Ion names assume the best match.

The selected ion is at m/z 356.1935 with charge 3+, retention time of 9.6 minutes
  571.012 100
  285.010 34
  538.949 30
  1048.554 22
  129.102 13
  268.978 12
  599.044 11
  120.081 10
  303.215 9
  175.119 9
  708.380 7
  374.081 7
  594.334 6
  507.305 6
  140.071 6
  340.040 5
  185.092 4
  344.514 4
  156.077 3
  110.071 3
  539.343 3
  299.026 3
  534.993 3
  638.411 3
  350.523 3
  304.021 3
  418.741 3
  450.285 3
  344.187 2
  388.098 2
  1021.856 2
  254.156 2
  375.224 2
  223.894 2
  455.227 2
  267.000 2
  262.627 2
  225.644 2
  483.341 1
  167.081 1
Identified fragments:
175.119	y_1+ +R
303.215	y_2+ +K
450.285	y_3+ +F
225.644	y_3++
507.305	y_4+ +G
254.156	y_4++
594.334	y_5+ +S
708.380	y_6+ +N
418.741	y_7++ +K
455.227	b_4-H2O+
120.081	immonium F
Match: ETKNSGFKR [0.99]
PTMs: none
Elemental formula: C45H75N15O15
From protein: Negative elongation factor E (NELFE, P18615)
Location: 80-88
Taxon: Homo sapiens
Precursor neutral mass: 1065.559 Da
Residues whose order the peaks leave open: E1-T2

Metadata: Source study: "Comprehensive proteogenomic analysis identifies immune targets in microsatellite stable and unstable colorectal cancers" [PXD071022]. The sample comes from Homo sapiens. Conditions of this sample: material: primary tumor tissue (colon); clinical group: colorectal adenocarcinoma; extract: HLA class I peptides (W6/32 immunoprecipitation). The peptides were analyzed without enzymatic digestion. Which instrument? Orbitrap Ascend.